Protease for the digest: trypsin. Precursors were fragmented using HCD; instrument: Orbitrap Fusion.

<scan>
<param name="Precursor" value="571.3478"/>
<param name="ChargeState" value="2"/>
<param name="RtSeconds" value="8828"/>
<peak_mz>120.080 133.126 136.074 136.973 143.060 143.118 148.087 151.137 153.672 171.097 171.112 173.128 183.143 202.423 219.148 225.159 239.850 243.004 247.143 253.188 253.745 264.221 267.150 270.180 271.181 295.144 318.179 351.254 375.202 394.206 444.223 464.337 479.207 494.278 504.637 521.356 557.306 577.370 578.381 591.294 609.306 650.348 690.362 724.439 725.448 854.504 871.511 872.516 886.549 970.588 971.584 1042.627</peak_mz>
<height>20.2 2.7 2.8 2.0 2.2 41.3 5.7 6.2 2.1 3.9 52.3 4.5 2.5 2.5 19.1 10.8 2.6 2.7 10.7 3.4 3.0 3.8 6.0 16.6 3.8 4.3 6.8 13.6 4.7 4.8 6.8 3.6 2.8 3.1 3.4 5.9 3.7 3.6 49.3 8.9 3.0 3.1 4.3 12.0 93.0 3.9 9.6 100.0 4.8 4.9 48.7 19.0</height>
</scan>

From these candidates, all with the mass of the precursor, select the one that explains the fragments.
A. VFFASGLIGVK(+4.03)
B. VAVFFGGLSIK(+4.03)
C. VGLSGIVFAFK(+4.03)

VAVFFGGLSIK(+4.03), option B. A count of matched b and y ions gives 5 for A, 12 for B and 4 for C.

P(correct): 99%
Assignments: y1 151.14; y2 264.22; y3 351.25; y4 464.34; y5 521.36; y6 578.38; y7 725.45; y8 872.52; y9 971.58; y10 1042.63; b2 171.11; b3 270.18; y1-H2O 133.13; y8-H2O 854.50; a2 143.12; int(VF-CO) 219.15; int(VF) 247.14; int(FF-CO) 267.15; int(FF) 295.14; int(AVF) 318.18; int(FGGL) 375.20; immonium F 120.08